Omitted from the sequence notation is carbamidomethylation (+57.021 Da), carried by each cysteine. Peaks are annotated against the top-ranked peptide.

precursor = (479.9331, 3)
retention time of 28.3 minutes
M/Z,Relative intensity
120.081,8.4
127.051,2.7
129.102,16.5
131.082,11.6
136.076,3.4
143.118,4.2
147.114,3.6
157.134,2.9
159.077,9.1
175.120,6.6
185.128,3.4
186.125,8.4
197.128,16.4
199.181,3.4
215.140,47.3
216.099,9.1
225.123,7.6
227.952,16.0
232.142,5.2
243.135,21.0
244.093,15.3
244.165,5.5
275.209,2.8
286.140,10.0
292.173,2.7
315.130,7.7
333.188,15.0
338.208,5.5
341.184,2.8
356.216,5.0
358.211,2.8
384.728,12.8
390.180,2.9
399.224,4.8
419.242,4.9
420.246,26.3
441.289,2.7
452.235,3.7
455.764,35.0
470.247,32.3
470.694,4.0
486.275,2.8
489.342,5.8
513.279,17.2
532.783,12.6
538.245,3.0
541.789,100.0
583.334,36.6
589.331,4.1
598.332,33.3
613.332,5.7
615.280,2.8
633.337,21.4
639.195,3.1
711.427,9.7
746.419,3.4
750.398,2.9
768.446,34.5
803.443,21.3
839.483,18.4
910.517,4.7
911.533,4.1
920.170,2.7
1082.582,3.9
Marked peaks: y_1 +R 175.120 | y_2 +G 232.142 | y_3 +T 333.188 | y_4 +H 470.247 | y_5 +L 583.334 | y_5(2+) 292.173 | y_6 +K 711.427 | y_7 +G 768.446 | y_7(2+) 384.728 | y_8 +A 839.483 | y_8(2+) 420.246 | y_9 +A 910.517 | y_9(2+) 455.764 | y_10(2+) +D 513.279 | y_11 +G 1082.582 | y_11(2+) 541.789 | y_12(2+) +I 598.332 | y_12(3+) 399.224 | b_2 +EL 243.135 | b_3 +I 356.216 | y_4-H2O 452.235 | y_11-H2O(2+) 532.783 | y_12-H2O(2+) 589.331 | b_2-H2O 225.123 | b_3-H2O 338.208 | a_2 215.140 | internal-TG-CO 131.082 | internal-TG 159.077 | internal-GK 186.125 | internal-GDA 244.093 | internal-IGD 286.140 | internal-GDAA 315.130
First choice: ELIGDAAGKLHTGR, probability 0.99
Modified residues: none; Formula: C61H104N20O20; Calculated mass: 1436.7736 Da; Cleavages seen: 12 of 13; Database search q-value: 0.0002

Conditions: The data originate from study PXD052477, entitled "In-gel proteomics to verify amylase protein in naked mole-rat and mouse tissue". The study's record names Mus musculus and Heterocephalus glaber. Sample conditions: extract: in-gel tryptic digest. Peptides were produced with trypsin as the protease. The instrument was Orbitrap Exploris 480, and the fragmentation method was HCD.